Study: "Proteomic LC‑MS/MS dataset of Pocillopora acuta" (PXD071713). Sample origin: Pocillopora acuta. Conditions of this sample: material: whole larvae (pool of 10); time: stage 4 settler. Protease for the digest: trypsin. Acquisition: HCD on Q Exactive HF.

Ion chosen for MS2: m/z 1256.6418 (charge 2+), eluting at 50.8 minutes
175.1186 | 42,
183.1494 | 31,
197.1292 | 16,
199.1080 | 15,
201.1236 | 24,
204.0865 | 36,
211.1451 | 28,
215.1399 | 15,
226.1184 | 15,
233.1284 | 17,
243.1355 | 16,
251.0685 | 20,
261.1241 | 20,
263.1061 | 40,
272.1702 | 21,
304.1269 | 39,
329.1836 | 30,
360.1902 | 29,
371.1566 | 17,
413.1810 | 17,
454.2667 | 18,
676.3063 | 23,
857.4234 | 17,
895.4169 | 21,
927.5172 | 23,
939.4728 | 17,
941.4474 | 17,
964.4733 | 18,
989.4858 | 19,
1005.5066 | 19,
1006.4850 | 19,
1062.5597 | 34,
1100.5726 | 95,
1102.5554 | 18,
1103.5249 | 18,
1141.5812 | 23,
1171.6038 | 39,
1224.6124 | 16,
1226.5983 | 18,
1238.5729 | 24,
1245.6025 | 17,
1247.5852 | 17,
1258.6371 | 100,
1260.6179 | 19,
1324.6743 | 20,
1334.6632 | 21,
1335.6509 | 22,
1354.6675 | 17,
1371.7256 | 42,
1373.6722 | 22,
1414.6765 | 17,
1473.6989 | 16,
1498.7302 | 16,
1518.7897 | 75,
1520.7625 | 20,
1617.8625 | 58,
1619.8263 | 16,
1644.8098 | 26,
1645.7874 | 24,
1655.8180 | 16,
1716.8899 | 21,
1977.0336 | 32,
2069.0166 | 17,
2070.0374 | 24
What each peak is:
mz,ion
175.1186,y1
676.3063,y6
1100.5726,y10
1171.6038,y11
1258.6371,y12
1371.7256,y13
1518.7897,y14
1617.8625,y15
1977.0336,y18
895.4169,b8
360.1902,internal-PYV
ID: TAEFSPYVVFISAPTIIGNDNTR
Posterior probability: 90%
Elemental formula: C114H174N28O36
Calculated monoisotopic mass: 2511.2646 Da
Mass error: +1.8 ppm
Matched intensity: 33%
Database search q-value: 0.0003
Protein: Peripheral plasma membrane protein CASK (PMEA_00023169, A0AAU9XGE6)
Position in protein: 807-829
Measured neutral mass: 2511.269 Da
Order taken from the database: T1-S5, P6-V8, P14-I17, G18-T22